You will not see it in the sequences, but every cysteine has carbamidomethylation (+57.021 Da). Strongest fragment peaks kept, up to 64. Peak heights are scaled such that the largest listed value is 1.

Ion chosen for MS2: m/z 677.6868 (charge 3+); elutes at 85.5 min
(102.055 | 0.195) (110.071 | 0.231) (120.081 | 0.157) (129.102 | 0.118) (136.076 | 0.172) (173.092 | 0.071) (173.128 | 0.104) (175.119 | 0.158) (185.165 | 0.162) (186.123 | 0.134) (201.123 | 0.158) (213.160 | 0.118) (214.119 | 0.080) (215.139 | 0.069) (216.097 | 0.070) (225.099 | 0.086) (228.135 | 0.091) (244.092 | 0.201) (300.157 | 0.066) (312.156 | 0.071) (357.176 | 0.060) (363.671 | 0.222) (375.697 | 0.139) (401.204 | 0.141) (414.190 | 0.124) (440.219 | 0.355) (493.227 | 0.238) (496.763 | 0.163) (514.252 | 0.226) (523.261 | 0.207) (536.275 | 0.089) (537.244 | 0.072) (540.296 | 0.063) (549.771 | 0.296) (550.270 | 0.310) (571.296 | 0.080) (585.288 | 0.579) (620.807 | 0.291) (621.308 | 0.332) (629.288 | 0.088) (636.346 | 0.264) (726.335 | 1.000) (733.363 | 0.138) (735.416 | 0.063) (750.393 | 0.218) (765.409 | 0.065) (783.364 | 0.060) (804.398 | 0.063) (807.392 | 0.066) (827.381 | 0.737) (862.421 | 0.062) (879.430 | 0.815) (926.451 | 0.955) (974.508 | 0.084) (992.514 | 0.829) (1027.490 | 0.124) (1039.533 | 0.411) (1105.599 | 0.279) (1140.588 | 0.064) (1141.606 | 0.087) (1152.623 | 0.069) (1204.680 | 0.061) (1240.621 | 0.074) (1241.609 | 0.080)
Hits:
1) HSLGQLNELIVTPDMHAR (near certain)
Chemical formula: C87H143N27O27S; Calculated monoisotopic mass: 2030.0367 Da; Share of listed intensity explained: 68%
What each peak is:
(102.055 | 0.195) [immonium E] (110.071 | 0.231) [immonium H] (120.081 | 0.157) [?] (129.102 | 0.118) [?] (136.076 | 0.172) [?] (173.092 | 0.071) [?] (173.128 | 0.104) [int SL-CO] (175.119 | 0.158) [y1] (185.165 | 0.162) [int IV-CO] (186.123 | 0.134) [?] (201.123 | 0.158) [int SL] (213.160 | 0.118) [int IV] (214.119 | 0.080) [?] (215.139 | 0.069) [?] (216.097 | 0.070) [int NE-CO] (225.099 | 0.086) [b2] (228.135 | 0.091) [int LN] (244.092 | 0.201) [int NE] (300.157 | 0.066) [?] (312.156 | 0.071) [?] (357.176 | 0.060) [int LNE] (363.671 | 0.222) [y6++] (375.697 | 0.139) [b7++] (401.204 | 0.141) [?] (414.190 | 0.124) [y7++] (440.219 | 0.355) [b8++] (493.227 | 0.238) [?] (496.763 | 0.163) [b9++] (514.252 | 0.226) [y4] (523.261 | 0.207) [b5] (536.275 | 0.089) [?] (537.244 | 0.072) [?] (540.296 | 0.063) [?] (549.771 | 0.296) [?] (550.270 | 0.310) [?] (571.296 | 0.080) [?] (585.288 | 0.579) [?] (620.807 | 0.291) [?] (621.308 | 0.332) [?] (629.288 | 0.088) [y5] (636.346 | 0.264) [b6] (726.335 | 1.000) [y6] (733.363 | 0.138) [b7-NH3] (735.416 | 0.063) [?] (750.393 | 0.218) [b7] (765.409 | 0.065) [?] (783.364 | 0.060) [?] (804.398 | 0.063) [?] (807.392 | 0.066) [?] (827.381 | 0.737) [y7] (862.421 | 0.062) [?] (879.430 | 0.815) [b8] (926.451 | 0.955) [y8] (974.508 | 0.084) [b9-H2O] (992.514 | 0.829) [b9] (1027.490 | 0.124) [?] (1039.533 | 0.411) [y9] (1105.599 | 0.279) [b10] (1140.588 | 0.064) [?] (1141.606 | 0.087) [?] (1152.623 | 0.069) [y10] (1204.680 | 0.061) [b11] (1240.621 | 0.074) [?] (1241.609 | 0.080) [?]

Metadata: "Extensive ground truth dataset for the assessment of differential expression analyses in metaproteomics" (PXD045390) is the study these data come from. The sample was digested using trypsin. Fragmentation by HCD; spectra measured on Orbitrap Exploris 480.